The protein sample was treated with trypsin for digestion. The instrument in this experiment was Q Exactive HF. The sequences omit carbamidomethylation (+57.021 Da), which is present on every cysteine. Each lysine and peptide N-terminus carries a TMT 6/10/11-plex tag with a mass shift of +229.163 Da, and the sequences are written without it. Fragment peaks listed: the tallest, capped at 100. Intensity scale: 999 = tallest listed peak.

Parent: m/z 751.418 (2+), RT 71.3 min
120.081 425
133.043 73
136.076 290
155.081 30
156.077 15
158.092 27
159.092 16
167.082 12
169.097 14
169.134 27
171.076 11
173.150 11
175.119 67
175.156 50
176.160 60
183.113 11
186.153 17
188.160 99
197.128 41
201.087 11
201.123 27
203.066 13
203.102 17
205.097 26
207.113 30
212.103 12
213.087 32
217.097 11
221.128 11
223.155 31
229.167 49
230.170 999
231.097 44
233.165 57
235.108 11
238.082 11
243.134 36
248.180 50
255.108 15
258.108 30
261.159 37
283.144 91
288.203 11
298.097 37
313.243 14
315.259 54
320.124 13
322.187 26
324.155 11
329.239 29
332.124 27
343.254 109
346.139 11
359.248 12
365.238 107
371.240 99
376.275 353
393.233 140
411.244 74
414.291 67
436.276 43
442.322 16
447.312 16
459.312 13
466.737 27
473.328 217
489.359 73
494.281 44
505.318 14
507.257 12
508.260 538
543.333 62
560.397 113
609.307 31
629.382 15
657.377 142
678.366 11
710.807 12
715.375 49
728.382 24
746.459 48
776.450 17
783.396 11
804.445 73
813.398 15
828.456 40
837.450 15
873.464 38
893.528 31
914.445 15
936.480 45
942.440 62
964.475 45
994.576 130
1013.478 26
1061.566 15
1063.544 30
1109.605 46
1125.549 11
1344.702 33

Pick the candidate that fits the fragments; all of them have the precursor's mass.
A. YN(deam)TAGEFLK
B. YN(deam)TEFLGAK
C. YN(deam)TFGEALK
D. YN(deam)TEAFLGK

(C)
b and y ions matched: 9 for A, 8 for B, 13 for C and 7 for D.

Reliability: almost certain
Assignments: 376.275 -> y1, 489.359 -> y2, 560.397 -> y3, 746.459 -> y5, 893.528 -> y6, 994.576 -> y7, 1109.605 -> y8, 393.233 -> b1, 508.260 -> b2, 609.307 -> b3, 813.398 -> b5, 942.440 -> b6, 1013.478 -> b7, 359.248 -> y1-NH3, 365.238 -> a1, 914.445 -> a6, 258.108 -> internal GEA, 120.081 -> imm(F), 136.076 -> imm(Y), 230.170 -> tag ion